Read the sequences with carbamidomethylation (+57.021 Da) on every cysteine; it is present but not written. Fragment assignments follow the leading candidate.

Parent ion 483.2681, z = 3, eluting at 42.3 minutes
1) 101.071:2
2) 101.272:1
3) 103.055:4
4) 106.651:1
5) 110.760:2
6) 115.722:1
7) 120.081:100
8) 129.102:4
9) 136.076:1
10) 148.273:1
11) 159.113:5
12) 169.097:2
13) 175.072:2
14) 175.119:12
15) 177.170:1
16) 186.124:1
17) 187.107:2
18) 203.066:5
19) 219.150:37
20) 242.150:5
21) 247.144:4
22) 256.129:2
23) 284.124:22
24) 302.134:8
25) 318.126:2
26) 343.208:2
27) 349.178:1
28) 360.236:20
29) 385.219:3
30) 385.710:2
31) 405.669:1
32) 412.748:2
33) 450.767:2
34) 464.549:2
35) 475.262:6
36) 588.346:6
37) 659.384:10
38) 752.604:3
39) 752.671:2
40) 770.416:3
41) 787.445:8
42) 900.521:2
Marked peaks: y1 +R at 175.119; y3 +GK at 360.236; y4 +D at 475.262; y5 +I at 588.346; y6 +A at 659.384; y7 +Q at 787.445; y8 +L at 900.521; y8 2+ at 450.767; b2 +FV at 247.144; y3-NH3 at 343.208; y7-NH3 at 770.416; y7-H2O 2+ at 385.219; y7-NH3 2+ at 385.710; a2 at 219.150; int(SV-CO) at 159.113; int(SV-H2O) at 169.097; int(DS-CO) at 175.072; int(GK) at 186.124; int(SV) at 187.107; int(DS) at 203.066; int(LQ) at 242.150; int(VDS-H2O) at 284.124; int(VDS) at 302.134; Imm-Q at 101.071; Imm-F at 120.081
Candidate: FVDSVLQAIDGKR
Conf.: 0.99
Molecular formula: C64H106N18O20
Theoretical neutral mass: 1446.7831 Da
Intensity explained: 89%
Bond coverage: 8 of 12
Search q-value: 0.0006

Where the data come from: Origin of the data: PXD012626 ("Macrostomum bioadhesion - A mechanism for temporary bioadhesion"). Species of origin: Macrostomum lignano. Experimental condition: strain: DV1. The proteins were cleaved with trypsin. Instrument: Q Exactive (fragmentation by HCD).